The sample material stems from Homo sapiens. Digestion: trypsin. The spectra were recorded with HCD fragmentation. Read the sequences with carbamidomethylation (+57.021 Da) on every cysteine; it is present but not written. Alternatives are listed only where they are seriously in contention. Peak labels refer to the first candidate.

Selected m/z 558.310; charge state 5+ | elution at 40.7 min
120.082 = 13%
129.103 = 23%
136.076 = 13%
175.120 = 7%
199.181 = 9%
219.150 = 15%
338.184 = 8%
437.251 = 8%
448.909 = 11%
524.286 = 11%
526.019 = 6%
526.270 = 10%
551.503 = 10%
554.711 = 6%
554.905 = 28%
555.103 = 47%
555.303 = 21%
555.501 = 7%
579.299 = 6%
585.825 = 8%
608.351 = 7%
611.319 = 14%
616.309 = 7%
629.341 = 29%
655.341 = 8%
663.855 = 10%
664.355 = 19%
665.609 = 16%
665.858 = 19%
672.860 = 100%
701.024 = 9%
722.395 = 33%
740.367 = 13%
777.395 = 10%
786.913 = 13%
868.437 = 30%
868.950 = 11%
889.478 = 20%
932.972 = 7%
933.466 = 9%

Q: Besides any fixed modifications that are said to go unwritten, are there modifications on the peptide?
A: No, nothing to report.

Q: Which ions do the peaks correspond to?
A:
- 120.082: imm F
- 136.076: imm Y
- 175.120: y1
- 338.184: y2
- 437.251: y3
- 524.286: y4
- 554.711: prec-H2O^5
- 554.905: prec-NH3^5
- 555.103: prec-NH3^5 isotope
- 555.303: prec-NH3^5 2nd isotope
- 555.501: prec-NH3^5 3rd isotope
- 579.299: y14+++
- 585.825: y9++
- 608.351: b10++
- 611.319: y5
- 629.341: y10++
- 655.341: y16+++
- 664.355: b11-NH3++
- 701.024: y17+++
- 786.913: y13++
- 868.437: y14++
- 932.972: y15++
- 933.466: y15++ isotope

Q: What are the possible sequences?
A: KGLFLKHVEYEVSSQRFKSSVYR
Posterior probability: 0.99

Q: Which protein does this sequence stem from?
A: Sorting nexin-8 (SNX8, Q9Y5X2), residues 86 to 108.

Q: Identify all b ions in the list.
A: b10.

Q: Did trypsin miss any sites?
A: 4, namely after K1, K6, R16 and K18.